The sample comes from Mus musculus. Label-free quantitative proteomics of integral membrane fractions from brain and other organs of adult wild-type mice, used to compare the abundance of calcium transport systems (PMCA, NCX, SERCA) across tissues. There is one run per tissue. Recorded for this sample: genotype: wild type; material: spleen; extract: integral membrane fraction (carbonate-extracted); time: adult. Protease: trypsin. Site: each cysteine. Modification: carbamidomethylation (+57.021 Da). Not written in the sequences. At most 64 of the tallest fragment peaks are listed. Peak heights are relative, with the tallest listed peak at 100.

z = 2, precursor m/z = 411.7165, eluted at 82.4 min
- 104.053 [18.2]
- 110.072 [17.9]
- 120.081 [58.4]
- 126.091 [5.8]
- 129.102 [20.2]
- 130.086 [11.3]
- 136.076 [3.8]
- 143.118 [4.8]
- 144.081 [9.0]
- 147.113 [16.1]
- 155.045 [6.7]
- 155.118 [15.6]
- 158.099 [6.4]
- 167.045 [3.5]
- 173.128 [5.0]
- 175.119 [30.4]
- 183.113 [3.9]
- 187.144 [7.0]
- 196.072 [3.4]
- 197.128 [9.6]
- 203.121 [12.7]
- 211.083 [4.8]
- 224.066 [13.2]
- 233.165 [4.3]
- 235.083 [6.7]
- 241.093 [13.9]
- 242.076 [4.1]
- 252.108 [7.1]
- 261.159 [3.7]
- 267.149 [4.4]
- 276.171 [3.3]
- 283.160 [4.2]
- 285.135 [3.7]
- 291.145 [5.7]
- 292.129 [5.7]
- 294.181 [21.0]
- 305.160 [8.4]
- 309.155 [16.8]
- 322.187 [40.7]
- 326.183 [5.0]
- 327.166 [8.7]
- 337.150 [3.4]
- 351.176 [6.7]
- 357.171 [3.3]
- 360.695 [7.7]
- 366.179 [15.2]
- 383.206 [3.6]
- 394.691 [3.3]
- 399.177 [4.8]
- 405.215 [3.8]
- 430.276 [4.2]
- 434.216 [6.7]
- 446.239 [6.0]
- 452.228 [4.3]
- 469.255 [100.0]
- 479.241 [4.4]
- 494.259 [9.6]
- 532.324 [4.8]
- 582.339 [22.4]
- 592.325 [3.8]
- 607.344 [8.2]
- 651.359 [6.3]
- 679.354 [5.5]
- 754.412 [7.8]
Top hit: GNS(-h2o)LFFR
Confidence: 90%
Mods: dehydration on S3; Intensity explained: 50%; Bonds covered: 6 of 6; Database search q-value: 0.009; From protein: Mitochondrial carrier homolog 2 (Mtch2, Q791V5); Position in protein: 281-287; Residues the ladder does not order: none
Fragment ions: 120.081 is immonium F, 155.045 is b2-NH3, 155.118 is internal-S(-h2o)L-CO, 175.119 is y1, 183.113 is internal-S(-h2o)L, 224.066 is b3-NH3, 233.165 is internal-LF-CO, 241.093 is b3, 261.159 is internal-LF, 283.160 is y4-NH3^2, 305.160 is y2-NH3, 322.187 is y2, 326.183 is y5^2, 337.150 is b4-NH3, 383.206 is y6^2, 452.228 is y3-NH3, 469.255 is y3, 582.339 is y4, 651.359 is y5